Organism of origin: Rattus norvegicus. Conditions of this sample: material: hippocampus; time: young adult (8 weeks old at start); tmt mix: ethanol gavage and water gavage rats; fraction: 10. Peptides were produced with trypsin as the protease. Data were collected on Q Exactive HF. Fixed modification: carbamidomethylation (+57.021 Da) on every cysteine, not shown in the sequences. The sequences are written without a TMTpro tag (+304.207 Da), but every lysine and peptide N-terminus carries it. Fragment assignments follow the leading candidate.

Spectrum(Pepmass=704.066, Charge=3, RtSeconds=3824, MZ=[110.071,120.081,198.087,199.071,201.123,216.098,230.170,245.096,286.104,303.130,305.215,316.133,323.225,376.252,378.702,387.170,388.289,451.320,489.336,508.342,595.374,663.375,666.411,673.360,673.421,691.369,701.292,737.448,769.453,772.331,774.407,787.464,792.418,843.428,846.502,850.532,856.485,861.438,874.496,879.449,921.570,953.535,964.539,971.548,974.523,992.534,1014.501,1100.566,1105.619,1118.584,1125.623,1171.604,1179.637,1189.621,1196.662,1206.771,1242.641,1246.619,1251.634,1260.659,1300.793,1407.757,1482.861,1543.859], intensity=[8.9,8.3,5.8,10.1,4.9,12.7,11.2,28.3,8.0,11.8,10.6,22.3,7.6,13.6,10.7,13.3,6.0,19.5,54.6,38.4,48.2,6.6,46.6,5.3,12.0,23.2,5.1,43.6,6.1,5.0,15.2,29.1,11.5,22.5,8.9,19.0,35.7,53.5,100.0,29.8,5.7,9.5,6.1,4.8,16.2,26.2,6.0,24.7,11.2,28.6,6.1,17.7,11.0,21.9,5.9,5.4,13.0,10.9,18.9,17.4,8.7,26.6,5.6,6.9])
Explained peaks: y1 (451.320), y2 (508.342), y3 (595.374), y4 (666.411), y5 (737.448), y6 (850.532), y7 (921.570), b1 (376.252), b2 (489.336), b4 (673.421), b5 (787.464), b6 (874.496), b7 (971.548), b8 (1118.584), b9 (1189.621), b10 (1260.659), b5-18 (769.453), b6-18 (856.485), b7-18 (953.535), b8-18 (1100.566), b9-64 (1125.623), b9-18 (1171.604), b10-64 (1196.662), b10-18 (1242.641), a6 (846.502), internal-ASG-18 (198.087), internal-ASG (216.098), internal-PM(+15.99) (245.096), internal-PM(+15.99)A (316.133), internal-PM(+15.99)AA (387.170), tag ion (305.215)
Sequence: ALPSNSPM(+15.99)AALAASGK
Reliability: 99%
Modified residues: oxidation on M8
Formula: C79[13C]14H158N20[15N]4O28S
Backbone bonds with an ion: 14 of 15
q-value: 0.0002
Source protein: Vesicle-associated membrane protein-associated protein B (Vapb, Q9Z269)
Organism: Rattus norvegicus
Neutral mass: 2109.176 Da
Order not shown by the fragments: P3-S4